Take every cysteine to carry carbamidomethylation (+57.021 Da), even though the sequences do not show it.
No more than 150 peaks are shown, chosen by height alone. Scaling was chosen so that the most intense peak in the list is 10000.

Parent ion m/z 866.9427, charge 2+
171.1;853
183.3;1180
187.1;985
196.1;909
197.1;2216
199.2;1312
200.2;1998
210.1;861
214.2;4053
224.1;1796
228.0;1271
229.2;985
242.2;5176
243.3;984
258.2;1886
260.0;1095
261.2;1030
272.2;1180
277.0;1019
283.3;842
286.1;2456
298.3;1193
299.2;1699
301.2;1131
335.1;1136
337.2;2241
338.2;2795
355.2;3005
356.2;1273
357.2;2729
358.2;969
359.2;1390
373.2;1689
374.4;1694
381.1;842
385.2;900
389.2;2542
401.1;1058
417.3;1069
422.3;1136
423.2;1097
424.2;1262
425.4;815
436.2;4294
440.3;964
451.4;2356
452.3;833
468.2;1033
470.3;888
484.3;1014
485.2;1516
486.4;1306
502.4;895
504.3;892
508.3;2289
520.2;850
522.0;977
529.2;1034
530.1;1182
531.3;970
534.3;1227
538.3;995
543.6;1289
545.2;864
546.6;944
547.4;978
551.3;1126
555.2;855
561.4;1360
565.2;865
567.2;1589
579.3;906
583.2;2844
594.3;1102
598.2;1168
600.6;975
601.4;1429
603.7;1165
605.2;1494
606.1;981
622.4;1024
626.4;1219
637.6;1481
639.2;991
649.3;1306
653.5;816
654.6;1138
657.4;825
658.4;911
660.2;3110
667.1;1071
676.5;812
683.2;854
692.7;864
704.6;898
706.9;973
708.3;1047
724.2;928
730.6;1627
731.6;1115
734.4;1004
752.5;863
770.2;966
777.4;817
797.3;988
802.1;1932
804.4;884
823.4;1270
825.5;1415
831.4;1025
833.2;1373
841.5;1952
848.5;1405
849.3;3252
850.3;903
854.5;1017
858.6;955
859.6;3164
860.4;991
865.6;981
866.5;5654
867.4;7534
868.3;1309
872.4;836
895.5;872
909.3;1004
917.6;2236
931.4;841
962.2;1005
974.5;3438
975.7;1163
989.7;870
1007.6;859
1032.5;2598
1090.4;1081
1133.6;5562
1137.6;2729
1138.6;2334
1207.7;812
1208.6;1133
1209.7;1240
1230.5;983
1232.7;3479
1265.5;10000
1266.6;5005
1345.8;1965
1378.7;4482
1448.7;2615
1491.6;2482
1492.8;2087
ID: QILLGAYDEFFTTSK
Confidence: very strong, 99%
Monoisotopic mass: 1731.8720 Da
Error: -0.6 ppm
Matched intensity: 30%
Backbone bonds with an ion: 10 of 14
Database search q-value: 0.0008
Measured neutral mass: 1731.871 Da
Residues whose order the peaks leave open: Q1-I2, E9-F10, T13-K15
Fragment ions:
- a2, 214.2
- b2-H2O, 224.1
- b2, 242.2
- y3, 335.1
- b3-H2O, 337.2
- b3-NH3, 338.2
- b3, 355.2
- y4, 436.2
- a4, 440.3
- b4, 468.2
- b5-NH3, 508.3
- y5-H2O, 565.2
- b6-NH3, 579.3
- y5, 583.2
- y7, 859.6
- y7 M+1, 860.4
- y8, 974.5
- y8 M+1, 975.7
- y9, 1137.6
- y9 M+1, 1138.6
- y10, 1208.6
- y11, 1265.5
- y11 M+1, 1266.6
- y12, 1378.7
- y13, 1491.6
- y13 M+1, 1492.8

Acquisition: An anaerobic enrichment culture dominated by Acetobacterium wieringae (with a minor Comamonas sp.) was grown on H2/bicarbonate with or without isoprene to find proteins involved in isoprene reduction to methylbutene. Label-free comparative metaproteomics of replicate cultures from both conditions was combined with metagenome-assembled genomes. Recorded for this sample: organism: enrichment culture (Acetobacterium wieringae and Comamonas sp.); material: cells; medium: H2/bicarbonate minimal medium; treatment: isoprene; time: 10 days. The peptides result from digestion with trypsin. Tandem mass spectra were obtained on Orbitrap Fusion Lumos by means of HCD fragmentation. The fragment scans are low resolution (about ±0.5 m/z).